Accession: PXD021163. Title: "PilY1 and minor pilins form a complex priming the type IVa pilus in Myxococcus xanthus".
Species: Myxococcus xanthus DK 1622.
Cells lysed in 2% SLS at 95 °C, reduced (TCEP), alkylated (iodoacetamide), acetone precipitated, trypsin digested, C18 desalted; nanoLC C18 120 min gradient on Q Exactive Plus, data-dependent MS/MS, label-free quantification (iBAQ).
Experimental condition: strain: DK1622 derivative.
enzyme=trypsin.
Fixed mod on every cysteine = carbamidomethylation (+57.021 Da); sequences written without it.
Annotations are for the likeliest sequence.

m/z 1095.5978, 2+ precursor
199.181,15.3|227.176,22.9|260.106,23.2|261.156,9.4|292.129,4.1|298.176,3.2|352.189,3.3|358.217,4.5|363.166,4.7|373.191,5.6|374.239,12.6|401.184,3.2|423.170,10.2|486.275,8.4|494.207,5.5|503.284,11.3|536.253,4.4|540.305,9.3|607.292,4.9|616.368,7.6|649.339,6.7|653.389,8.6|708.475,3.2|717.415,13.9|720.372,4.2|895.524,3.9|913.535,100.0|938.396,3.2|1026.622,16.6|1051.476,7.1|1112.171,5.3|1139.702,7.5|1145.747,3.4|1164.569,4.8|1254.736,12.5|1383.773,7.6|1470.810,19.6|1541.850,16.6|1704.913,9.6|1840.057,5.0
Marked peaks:
y3: 261.156
y4: 374.239
y5: 503.284
y6: 616.368
y7: 717.415
y9: 913.535
y10: 1026.622
y11: 1139.702
y12: 1254.736
y13: 1383.773
y14: 1470.810
y15: 1541.850
y16: 1704.913
b2: 227.176
b3: 358.217
b4: 486.275
b5: 649.339
b6: 720.372
b9: 1051.476
b10: 1164.569
y9-H2O: 895.524
a2: 199.181
int MQ: 260.106
int QY: 292.129
int PVT: 298.176
int QYA: 363.166
int IMQ: 373.191
int MQY: 423.170
int MQYA: 494.207
int IMQY: 536.253
int PVTLE: 540.305
int PVTLEL: 653.389
Peptide: LIMQYASEN[Deamidated]LIPVTLELGGK - 0.90
Mods: deamidation on N9
Elemental formula: C99H164N22O31S
Matched intensity: 93%
Cleavages seen: 15 of 19
Protein match: Aldehyde dehydrogenase family protein (MXAN_5040, Q1D2C8)
Species: Myxococcus xanthus
Precursor neutral mass: 2189.181 Da